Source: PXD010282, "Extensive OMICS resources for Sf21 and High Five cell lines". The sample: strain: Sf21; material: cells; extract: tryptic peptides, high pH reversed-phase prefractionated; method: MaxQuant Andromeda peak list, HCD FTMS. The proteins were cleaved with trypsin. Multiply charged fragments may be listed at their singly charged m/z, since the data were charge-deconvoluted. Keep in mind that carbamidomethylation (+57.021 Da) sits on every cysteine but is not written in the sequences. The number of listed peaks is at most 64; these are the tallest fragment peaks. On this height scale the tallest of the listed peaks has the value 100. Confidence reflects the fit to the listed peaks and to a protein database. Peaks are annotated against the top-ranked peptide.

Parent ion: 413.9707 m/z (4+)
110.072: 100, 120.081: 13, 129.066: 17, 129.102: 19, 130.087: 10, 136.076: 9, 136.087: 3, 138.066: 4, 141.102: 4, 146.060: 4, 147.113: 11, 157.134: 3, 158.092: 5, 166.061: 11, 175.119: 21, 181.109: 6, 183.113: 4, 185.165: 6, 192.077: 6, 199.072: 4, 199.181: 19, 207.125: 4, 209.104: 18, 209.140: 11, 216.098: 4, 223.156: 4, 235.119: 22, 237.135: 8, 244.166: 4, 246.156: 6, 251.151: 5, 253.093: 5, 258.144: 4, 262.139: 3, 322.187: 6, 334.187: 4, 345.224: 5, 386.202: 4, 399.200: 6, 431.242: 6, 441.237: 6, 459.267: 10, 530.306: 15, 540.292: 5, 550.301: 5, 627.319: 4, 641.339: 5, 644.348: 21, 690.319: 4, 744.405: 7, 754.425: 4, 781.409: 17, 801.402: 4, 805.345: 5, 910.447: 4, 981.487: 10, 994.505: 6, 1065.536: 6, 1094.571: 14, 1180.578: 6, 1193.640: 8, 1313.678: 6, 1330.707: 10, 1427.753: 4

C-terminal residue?
Arginine (R).

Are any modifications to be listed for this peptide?
Modifications to report: none.

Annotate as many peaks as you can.
110.072 immonium H; 129.066 b2; 158.092 y1-NH3; 175.119 y1; 207.125 internal-PH-CO; 209.140 internal-HV-CO; 235.119 internal-PH; 237.135 internal-HV; 246.156 y2; 334.187 internal-PHV; 345.224 y3; 399.200 internal-NANV; 431.242 internal-PPHV; 459.267 y4; 530.306 y5; 627.319 y6-NH3; 644.348 y6; 781.409 y7; 910.447 y8; 981.487 y9; 1094.571 y10; 1193.640 y11; 1313.678 y12-NH3; 1330.707 y12; 1427.753 y13

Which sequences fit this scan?
GAPPHVLAEHNANVAR (prob. 0.99)